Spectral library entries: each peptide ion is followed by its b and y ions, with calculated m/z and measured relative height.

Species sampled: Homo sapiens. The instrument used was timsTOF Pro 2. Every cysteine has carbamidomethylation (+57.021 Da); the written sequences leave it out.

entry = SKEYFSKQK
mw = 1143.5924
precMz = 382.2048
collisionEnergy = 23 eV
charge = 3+
Product m/z;intensity;ion
490.298;999;y4
245.653;720;y4++
508.240;688;b4
345.177;524;b3
742.341;516;b6
870.436;459;b7
328.158;450;b5++
400.719;442;y6++
529.287;418;y8++
637.367;401;y5
465.240;393;y7++
275.171;336;y2
403.266;336;y3
929.473;295;y7
655.309;237;b5
800.430;197;y6
$$$$

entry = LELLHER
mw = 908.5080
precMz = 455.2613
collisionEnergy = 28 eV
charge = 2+
Product m/z;intensity;ion
796.431;999;y6
667.389;785;y5
356.218;686;b3
304.162;633;y2
441.220;458;y3
554.305;290;y4
$$$$

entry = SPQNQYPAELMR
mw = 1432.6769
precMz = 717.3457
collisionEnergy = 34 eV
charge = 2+
Product m/z;intensity;ion
716.376;999;y6
555.252;837;b5
718.315;704;b6
1259.573;561;b11
879.439;361;y7
427.194;323;b4
1121.541;200;y9
1007.498;95;y8
$$$$

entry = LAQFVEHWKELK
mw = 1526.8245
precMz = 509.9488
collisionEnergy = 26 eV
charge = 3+
Product m/z;intensity;ion
707.878;999;y11++
672.359;513;y10++
420.740;404;y6++
260.197;308;y2
608.330;294;y9++
534.795;261;y8++
969.515;202;y7
688.366;195;b6
1215.652;195;y9
485.261;189;y7++
703.414;189;y5
840.473;189;y6
460.255;185;b4
634.825;152;b10++
559.324;146;b5
1011.505;122;b8
389.239;86;y3
517.334;43;y4
1068.584;36;y8
$$$$

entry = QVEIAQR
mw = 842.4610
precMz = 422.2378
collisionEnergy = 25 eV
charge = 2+
Product m/z;intensity;ion
616.341;999;y5
374.215;465;y3
487.299;337;y4
715.410;298;y6
303.178;174;y2
357.177;161;b3
470.261;88;b4
669.357;74;b6
$$$$

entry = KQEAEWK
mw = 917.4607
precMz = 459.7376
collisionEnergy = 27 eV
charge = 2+
Product m/z;intensity;ion
790.373;999;y6
662.314;731;y5
333.192;598;y2
586.283;476;b5
533.272;401;y4
772.362;375;b6
457.241;132;b4
462.235;84;y3
386.203;71;b3
257.161;52;b2
$$$$

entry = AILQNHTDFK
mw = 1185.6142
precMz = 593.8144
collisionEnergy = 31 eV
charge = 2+
Product m/z;intensity;ion
1002.500;999;y8
889.416;777;y7
294.181;757;y2
510.256;495;y4
761.358;485;y6
647.315;475;y5
893.448;341;b8
409.208;317;y3
677.373;317;b6
426.271;297;b4
298.213;287;b3
1115.584;287;y9
540.314;208;b5
1040.516;208;b9
778.421;183;b7
$$$$

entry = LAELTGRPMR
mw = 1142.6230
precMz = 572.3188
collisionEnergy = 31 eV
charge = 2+
Product m/z;intensity;ion
314.171;999;b3
717.382;638;y6
1030.546;398;y9
403.212;380;y3
830.466;343;y7
616.335;288;y5
528.303;245;b5
959.509;196;y8
741.425;178;b7
306.159;141;y2
969.519;61;b9
$$$$

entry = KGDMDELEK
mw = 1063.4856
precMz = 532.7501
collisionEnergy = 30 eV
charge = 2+
Product m/z;intensity;ion
936.398;999;y8
879.376;486;y7
764.349;437;y6
389.239;302;y3
547.218;271;b5
789.345;264;b7
518.282;249;y4
633.309;241;y5
301.151;238;b3
676.261;185;b6
918.387;90;b8
$$$$

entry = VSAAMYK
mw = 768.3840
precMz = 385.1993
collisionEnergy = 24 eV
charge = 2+
Product m/z;intensity;ion
670.323;999;y6
583.291;768;y5
441.217;297;y3
512.254;197;y4
310.176;139;y2
$$$$

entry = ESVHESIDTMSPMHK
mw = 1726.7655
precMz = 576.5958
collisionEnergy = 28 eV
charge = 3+
Product m/z;intensity;ion
599.297;999;y5
730.337;675;y6
831.385;581;y7
897.395;515;b8
300.152;446;y5++
449.201;293;b8++
391.688;277;b7++
512.265;274;y4
608.761;271;b11++
998.443;260;b9
782.368;230;b7
365.672;219;y6++
453.209;213;b4
756.353;210;y13++
638.289;202;y11++
799.869;199;y14++
499.725;183;b9++
416.196;177;y7++
284.172;174;y2
946.412;174;y8
473.710;152;y8++
573.768;144;y10++
530.252;138;y9++
706.818;130;y12++
669.284;125;b6
791.337;122;b14++
1129.483;97;b10
415.212;75;y3
657.288;61;b12++
565.245;58;b10++
582.252;58;b5
1216.515;30;b11
$$$$

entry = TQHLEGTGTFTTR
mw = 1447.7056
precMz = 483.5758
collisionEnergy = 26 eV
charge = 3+
Product m/z;intensity;ion
609.299;999;b5
276.167;740;y2
840.421;611;y8
392.203;482;y7++
587.280;272;b11++
480.257;259;b4
674.336;232;y12++
384.188;219;b7++
377.214;205;y3
610.307;192;y11++
666.321;187;b6
824.390;187;b8
463.222;112;b9++
682.352;45;y6
$$$$

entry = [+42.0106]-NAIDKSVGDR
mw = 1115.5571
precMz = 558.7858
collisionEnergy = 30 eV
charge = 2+
Product m/z;intensity;ion
776.390;999;y7
446.236;688;y4
671.336;555;b6
889.474;525;y8
533.268;511;y5
770.404;407;b7
661.363;340;y6
942.453;74;b9
$$$$